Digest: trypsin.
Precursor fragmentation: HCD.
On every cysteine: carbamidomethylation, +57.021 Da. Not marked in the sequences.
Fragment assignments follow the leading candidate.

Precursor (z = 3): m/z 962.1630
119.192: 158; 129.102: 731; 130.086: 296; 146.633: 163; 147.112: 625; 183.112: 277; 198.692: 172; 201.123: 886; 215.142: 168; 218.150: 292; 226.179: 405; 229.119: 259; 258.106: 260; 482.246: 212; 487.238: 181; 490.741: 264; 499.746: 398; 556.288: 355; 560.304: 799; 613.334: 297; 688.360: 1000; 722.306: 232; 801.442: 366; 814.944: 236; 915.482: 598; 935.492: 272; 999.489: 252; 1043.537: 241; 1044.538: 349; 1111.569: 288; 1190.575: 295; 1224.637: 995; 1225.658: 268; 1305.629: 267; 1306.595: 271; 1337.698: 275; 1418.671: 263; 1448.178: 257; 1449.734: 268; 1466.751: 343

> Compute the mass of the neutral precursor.
The neutral mass is 2883.467 Da, from (m/z − 1.00728) × 3.

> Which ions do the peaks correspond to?
y1-18 129.10 | y1-17 130.09 | y1 147.11 | a2 201.12 | y2 218.15 | b2 229.12 | internal EQ 258.11 | b8-18^2 490.74 | b8^2 499.75 | b9^2 556.29 | y5 560.30 | y6 688.36 | y7 801.44 | y8 915.48 | y16-17^2 935.49 | y9 1043.54 | b9 1111.57 | y10 1190.58 | b10 1224.64 | y11 1305.63 | y12 1418.67 | b12-17 1449.73

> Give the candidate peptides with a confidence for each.
EVEQEVQRILLELDM[+15.9949]QNIQDNLAK (prob. 99%)

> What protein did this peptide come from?
ATP-binding cassette sub-family A member 6 (ABCA6, Q8N139), residues 590 to 613.